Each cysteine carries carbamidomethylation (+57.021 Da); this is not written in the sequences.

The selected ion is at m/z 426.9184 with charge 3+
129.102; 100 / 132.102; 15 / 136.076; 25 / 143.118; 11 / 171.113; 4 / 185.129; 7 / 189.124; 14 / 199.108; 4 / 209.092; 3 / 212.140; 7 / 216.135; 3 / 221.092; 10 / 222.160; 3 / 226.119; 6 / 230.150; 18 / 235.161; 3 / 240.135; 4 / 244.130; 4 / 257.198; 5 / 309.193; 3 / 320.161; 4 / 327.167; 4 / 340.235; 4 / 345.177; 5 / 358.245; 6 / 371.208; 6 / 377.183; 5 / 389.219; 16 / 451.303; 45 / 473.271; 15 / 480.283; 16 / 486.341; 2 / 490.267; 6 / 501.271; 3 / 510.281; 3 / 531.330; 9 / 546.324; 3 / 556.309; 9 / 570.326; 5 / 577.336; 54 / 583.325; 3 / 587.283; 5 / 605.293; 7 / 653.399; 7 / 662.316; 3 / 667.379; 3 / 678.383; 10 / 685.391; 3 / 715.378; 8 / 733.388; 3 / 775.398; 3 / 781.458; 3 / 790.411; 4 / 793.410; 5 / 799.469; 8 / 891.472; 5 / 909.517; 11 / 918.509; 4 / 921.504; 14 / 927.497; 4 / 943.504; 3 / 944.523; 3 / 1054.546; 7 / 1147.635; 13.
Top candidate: KTKKDTPKYGL
Match probability: 99%
Error: -0.8 ppm
Share of listed intensity explained: 43%
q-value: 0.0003
From protein: Nop domain-containing protein (nol-58, O45012)
Position in protein: 328-338
Organism: Caenorhabditis elegans
Fragment annotation:
y1	132.102
imm(Y)	136.076
b3-NH3(2+)	171.113
y2	189.124
b2-H2O	212.140
b2	230.150
b4-NH3(2+)	235.161
internal KDT-H2O	327.167
b3-H2O	340.235
internal KDT	345.177
b3	358.245
internal PKY	389.219
internal TKKD	473.271
y4	480.283
b4	486.341
internal TPKY	490.267
y5	577.336
y6	678.383
b6-NH3	685.391
y7-H2O	775.398
b7-H2O	781.458
y7	793.410
b7	799.469
y8	921.504

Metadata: Derived from Caenorhabditis elegans. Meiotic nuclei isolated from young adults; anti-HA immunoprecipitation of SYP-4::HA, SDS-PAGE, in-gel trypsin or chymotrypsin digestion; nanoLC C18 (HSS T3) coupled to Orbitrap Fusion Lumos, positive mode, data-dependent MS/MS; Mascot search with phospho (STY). Sample conditions: strain: syp-4::ha(ie29); gfp::cosa-1(meIs8); genotype: HA-tagged SYP-4, GFP-tagged COSA-1; material: meiotic nuclei from germline; time: young adult (48 hours after L1); medium: peptone-enriched nematode growth medium with E. coli OP50; treatment: bait: anti-HA antibody (SYP-4::HA); extract: anti-HA immunoprecipitation, in-gel digestion. Proteolytic enzyme: chymotrypsin.